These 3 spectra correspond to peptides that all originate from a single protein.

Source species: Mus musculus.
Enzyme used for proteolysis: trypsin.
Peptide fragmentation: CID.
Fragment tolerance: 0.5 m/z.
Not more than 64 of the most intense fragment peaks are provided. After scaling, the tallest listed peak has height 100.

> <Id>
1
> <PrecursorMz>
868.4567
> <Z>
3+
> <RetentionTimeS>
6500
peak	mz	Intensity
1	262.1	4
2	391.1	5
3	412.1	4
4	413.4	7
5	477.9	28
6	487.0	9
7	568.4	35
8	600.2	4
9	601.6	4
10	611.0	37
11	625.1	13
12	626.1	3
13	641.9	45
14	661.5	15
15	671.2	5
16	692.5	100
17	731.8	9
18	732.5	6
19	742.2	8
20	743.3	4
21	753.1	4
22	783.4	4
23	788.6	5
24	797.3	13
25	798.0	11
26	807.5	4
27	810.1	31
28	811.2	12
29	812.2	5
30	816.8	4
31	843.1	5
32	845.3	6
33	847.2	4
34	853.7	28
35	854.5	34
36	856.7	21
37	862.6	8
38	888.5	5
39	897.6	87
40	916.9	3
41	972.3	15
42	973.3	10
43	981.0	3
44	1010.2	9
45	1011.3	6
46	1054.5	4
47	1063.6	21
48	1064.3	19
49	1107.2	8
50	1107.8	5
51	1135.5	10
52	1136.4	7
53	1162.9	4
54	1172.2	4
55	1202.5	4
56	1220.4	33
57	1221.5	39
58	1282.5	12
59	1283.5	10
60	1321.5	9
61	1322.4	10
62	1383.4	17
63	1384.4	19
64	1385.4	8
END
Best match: (tmt)-SVLAAATEYFTPLLSGQFSESR, probability 99%
Peak assignments: y3 at 391.1 | y4 at 477.9 | y5 at 625.1 | y6 at 753.1 | y7 at 810.1 | y9 at 1010.2 | y11 at 1220.4 | y11++ at 611.0 | y12 at 1321.5 | y12++ at 661.5 | b4 at 600.2 | b5 at 671.2 | b6 at 742.2 | b8 at 972.3 | b9 at 1135.5 | b9++ at 568.4 | b10 at 1282.5 | b10++ at 641.9 | b11 at 1383.4 | b11++ at 692.5 | b13++ at 797.3 | b14++ at 854.5 | b15++ at 897.6 | b18++ at 1063.6 | b19++ at 1107.2 | y11-H2O at 1202.5 | y11-H2O++ at 601.6 | b12-H2O++ at 731.8 | b16-H2O++ at 916.9 | b17-H2O++ at 981.0 | b18-H2O++ at 1054.5 | y5 isotope at 626.1 | b6 isotope at 743.3 | y7 isotope at 811.2 | b8 isotope at 973.3 | y9 isotope at 1011.3 | b9 isotope at 1136.4 | b10 isotope at 1283.5 | b11 isotope at 1384.4

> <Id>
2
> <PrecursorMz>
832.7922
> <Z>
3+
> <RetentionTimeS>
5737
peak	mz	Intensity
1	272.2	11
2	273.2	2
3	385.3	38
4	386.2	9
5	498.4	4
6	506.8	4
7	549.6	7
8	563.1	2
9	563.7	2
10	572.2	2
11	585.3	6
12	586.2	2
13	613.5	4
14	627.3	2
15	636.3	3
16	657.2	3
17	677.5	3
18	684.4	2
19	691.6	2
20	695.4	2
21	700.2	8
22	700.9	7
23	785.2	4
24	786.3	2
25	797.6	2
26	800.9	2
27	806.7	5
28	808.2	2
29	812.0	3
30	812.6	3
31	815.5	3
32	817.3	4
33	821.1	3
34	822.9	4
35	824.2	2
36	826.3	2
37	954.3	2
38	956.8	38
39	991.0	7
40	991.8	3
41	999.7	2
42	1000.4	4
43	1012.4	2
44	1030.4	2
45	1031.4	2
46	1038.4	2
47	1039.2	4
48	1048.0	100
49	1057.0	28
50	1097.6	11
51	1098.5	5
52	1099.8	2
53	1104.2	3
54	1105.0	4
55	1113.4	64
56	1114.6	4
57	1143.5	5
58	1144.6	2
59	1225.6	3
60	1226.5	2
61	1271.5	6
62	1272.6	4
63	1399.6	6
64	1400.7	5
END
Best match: (tmt)-AENIQSGTLQQPTSQVSLLPR, probability 99%
Peak assignments: y2 at 272.2 | y3 at 385.3 | y4 at 498.4 | y5 at 585.3 | y6 at 684.4 | y10 at 1097.6 | y11 at 1225.6 | y11++ at 613.5 | y12++ at 677.5 | b8 at 1030.4 | b9 at 1143.5 | b10++ at 636.3 | b11 at 1399.6 | b11++ at 700.2 | b16++ at 956.8 | b18++ at 1057.0 | b19++ at 1113.4 | b8-H2O at 1012.4 | b18-H2O++ at 1048.0 | y3 isotope at 386.2 | y5 isotope at 586.2 | b9 isotope at 1144.6 | y11 isotope at 1226.5 | b11 isotope at 1400.7

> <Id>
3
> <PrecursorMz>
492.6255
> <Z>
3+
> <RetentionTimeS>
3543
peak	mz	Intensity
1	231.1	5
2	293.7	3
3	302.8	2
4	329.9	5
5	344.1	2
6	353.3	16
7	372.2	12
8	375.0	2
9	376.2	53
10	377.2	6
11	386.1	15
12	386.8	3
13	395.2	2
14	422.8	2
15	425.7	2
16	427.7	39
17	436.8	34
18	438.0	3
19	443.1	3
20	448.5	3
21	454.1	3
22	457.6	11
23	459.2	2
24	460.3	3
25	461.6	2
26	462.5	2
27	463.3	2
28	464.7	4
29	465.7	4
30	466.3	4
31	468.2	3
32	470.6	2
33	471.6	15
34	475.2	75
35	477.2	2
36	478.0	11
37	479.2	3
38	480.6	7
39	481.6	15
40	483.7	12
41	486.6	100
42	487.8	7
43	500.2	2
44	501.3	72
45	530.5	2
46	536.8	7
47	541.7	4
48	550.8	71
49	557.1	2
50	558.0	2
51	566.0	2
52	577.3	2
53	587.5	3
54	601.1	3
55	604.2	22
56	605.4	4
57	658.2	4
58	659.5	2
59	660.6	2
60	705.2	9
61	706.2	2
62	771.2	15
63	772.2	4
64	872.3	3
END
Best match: (tmt)-HSFGLTEVK(tmt), probability 98%
Peak assignments: y1 at 376.2 | y2 at 475.2 | y3 at 604.2 | y4 at 705.2 | y4++ at 353.3 | y6++ at 438.0 | b2 at 454.1 | b3 at 601.1 | b4 at 658.2 | b5 at 771.2 | b5++ at 386.1 | b6 at 872.3 | b6++ at 436.8 | b7++ at 501.3 | b8++ at 550.8 | b6-H2O++ at 427.7 | p-H2O+++ at 486.6 | y1 isotope at 377.2 | y4 isotope at 706.2 | b5 isotope at 772.2

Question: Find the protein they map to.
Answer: Kelch-like protein 11 (Klhl11, Q8CE33).

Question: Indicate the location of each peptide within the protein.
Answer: SVLAAATEYFTPLLSGQFSESR (114-135), AENIQSGTLQQPTSQVSLLPR (334-354), HSFGLTEVK (445-453).

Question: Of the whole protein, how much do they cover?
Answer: 52 of 709 amino acid residues (7%).